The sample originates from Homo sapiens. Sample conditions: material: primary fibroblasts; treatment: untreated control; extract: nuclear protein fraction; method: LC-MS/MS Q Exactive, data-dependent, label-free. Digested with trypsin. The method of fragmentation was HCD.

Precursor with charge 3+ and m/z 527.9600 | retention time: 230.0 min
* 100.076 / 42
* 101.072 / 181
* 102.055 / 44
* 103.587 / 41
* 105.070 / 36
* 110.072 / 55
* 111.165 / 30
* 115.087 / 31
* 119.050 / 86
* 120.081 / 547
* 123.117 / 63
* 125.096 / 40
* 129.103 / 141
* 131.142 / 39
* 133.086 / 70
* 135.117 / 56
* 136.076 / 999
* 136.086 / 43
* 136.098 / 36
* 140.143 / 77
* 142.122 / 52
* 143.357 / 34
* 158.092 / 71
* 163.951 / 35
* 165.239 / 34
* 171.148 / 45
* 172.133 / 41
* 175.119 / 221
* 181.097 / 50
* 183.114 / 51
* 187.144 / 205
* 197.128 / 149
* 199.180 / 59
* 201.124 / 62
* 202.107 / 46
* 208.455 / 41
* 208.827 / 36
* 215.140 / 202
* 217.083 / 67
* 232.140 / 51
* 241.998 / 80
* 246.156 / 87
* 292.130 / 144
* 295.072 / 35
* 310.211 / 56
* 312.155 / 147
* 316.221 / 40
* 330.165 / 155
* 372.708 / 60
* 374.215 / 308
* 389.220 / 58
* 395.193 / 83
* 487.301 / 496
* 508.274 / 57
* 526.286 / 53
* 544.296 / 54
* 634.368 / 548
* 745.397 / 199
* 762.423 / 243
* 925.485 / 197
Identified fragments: 175.119 y1; 246.156 y2; 374.215 y3; 487.301 y4; 634.368 y5; 762.423 y6; 925.485 y7; 215.140 b2; 544.296 b5; 158.092 y1-NH3; 745.397 y6-NH3; 197.128 b2-H2O; 310.211 b3-H2O; 526.286 b5-H2O; 187.144 a2; 183.114 LS-H2O internal; 201.124 LS internal; 217.083 SE internal; 292.130 YQ internal; 312.155 LSE-H2O internal; 330.165 LSE internal; 389.220 QFL internal; 101.072 imm Q; 102.055 imm E; 120.081 imm F; 136.076 imm Y
Rank 1: LTLSEIYQFLQAR
Probability correct: 0.99
Calculated monoisotopic mass: 1580.8562 Da; Mass error: +1.2 ppm; Intensity explained: 76%; Protein match: Forkhead box protein F2 (FOXF2, Q12947)